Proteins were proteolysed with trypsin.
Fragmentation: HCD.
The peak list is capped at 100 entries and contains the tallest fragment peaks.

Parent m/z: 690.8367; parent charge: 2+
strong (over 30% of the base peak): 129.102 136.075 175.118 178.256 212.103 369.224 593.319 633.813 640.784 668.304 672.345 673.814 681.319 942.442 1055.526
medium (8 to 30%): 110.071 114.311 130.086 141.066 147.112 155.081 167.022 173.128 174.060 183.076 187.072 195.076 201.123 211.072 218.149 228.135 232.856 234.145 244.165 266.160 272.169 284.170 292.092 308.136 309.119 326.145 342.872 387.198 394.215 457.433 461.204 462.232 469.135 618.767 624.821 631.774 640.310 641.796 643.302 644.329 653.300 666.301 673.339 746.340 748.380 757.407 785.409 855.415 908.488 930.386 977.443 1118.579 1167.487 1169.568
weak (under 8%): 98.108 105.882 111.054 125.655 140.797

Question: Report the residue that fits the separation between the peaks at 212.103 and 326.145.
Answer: It works out to 114.042, which fits asparagine (N) (residue mass 114.043).

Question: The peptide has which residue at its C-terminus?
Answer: R, that is, arginine.

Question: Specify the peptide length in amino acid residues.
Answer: Length: 12 residues.

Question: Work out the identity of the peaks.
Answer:
* 175.118 = y1
* 272.169 = y2
* 369.224 = y3
* 593.319 = y5
* 855.415 = y7
* 942.442 = y8
* 1055.526 = y9
* 1169.568 = y10
* 633.813 = y11(2+)
* 212.103 = b2
* 326.145 = b3
* 195.076 = b2-NH3
* 308.136 = b3-H2O
* 309.119 = b3-NH3
* 462.232 = int NLSF
* 110.071 = immonium H

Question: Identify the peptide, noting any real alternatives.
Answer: NPNLSFDSHPPR (very strong)